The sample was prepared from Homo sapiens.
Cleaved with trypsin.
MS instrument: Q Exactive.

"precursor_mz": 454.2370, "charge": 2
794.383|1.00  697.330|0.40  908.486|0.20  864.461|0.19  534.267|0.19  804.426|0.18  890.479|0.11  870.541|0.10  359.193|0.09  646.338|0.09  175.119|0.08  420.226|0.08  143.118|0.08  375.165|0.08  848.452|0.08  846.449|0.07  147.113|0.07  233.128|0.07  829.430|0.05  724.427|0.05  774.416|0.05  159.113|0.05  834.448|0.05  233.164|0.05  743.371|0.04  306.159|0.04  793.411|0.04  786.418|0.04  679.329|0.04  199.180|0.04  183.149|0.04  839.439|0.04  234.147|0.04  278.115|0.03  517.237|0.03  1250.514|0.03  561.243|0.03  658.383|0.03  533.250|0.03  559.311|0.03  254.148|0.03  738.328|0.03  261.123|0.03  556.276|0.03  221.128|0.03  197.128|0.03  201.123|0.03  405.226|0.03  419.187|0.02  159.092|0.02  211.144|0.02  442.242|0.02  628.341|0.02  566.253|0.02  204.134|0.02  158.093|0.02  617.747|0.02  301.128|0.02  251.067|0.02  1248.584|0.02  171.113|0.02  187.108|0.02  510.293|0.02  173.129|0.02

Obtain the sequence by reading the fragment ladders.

The precursor is at m/z 454.2370, its charge is 2+, and its neutral mass is 906.459 Da.

y-ion series, C-terminus onward, starting at 19.018 (water plus a proton):
y1 147.113: +128.095 = K
y2 234.147: +87.034 = S
y3 420.226: +186.079 = W
y4 534.267: +114.041 = N
y5 697.330: +163.063 = Y
y6 794.383: +97.053 = P
What is left from the last y ion to MH+: 113.08 = L/I

LPYNWSK matches; calculated mass 906.460 Da. The masses do not tell L from I, so that choice is not read from the ladders.

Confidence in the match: 0.99
Fragment annotation: y1 147.113 | imm. W 159.092 | a2 183.149 | b2 211.144 | internal-PY-CO 233.128 | y2 234.147 | internal-PY 261.123 | internal-YN 278.115 | internal-NW 301.128 | internal-PYN 375.165 | y3 420.226 | y4-NH3 517.237 | y4 534.267 | internal-PYNW 561.243 | y5 697.330 | y6 794.383